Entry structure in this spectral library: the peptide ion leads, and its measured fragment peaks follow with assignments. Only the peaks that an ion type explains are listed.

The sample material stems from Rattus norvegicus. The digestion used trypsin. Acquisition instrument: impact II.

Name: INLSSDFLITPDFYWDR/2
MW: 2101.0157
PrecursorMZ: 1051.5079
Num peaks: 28
175.116 208 y1
200.137 298 a2
211.108 152 b2-NH3
228.133 743 b2
290.099 149 int(SSD)
341.219 217 b3
376.182 187 int(DFL)
403.179 240 int(LSSD)
428.248 98 b4
437.162 89 int(SSDF)
476.227 209 y3
550.240 120 y8²⁺
622.252 85 y4-NH3
630.298 164 b6
639.288 172 y4
749.386 220 a7
760.352 126 b7-NH3
777.379 232 b7
786.358 600 y5
883.359 125 y6-H2O
981.407 97 y7-NH3
998.427 999 y7
1099.482 692 y8
1212.558 709 y9
1325.649 202 y10
1587.745 82 y12
1674.753 137 y13
1761.814 97 y14
Assignment confidence: 99%

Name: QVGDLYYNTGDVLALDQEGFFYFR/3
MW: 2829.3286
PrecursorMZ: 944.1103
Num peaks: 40
175.119 48 y1
185.128 73 int(LA)
200.138 96 a2
274.102 139 int(TGD)
300.154 73 int(ALD)
305.159 77 y2-NH3
322.185 161 y2
382.174 49 b4-H2O
383.155 259 b4-NH3
388.146 177 int(NTGD)
400.179 102 b4
485.250 363 y3
496.237 248 b5-NH3
513.264 131 b5
596.254 70 y9-NH3²⁺
632.316 344 y4
648.333 85 a6
658.314 70 b6-H2O
659.301 203 b6-NH3
676.326 266 b6
779.383 193 y5
822.364 94 b7-NH3
836.404 927 y6
839.389 196 b7
953.432 191 b8
965.445 515 y7
1036.460 153 b9-H2O
1054.480 120 b9
1076.479 208 y8-NH3
1093.505 539 y8
1191.495 118 y9-NH3
1208.530 999 y9
1209.501 135 b11-NH3
1226.528 468 b11
1303.603 53 y10-H2O
1321.612 484 y10
1325.596 289 b12
1392.649 507 y11
1438.672 70 b13
1505.736 176 y12
Assignment confidence: 99%

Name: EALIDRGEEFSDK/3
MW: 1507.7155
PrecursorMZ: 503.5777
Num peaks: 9
262.138 184 y2
349.174 239 y3
478.227 165 y4-H2O
484.229 135 y8²⁺
496.240 210 y4
541.738 603 y9²⁺
654.829 533 y11²⁺
811.336 137 y7
1195.561 999 y10
Assignment confidence: 99%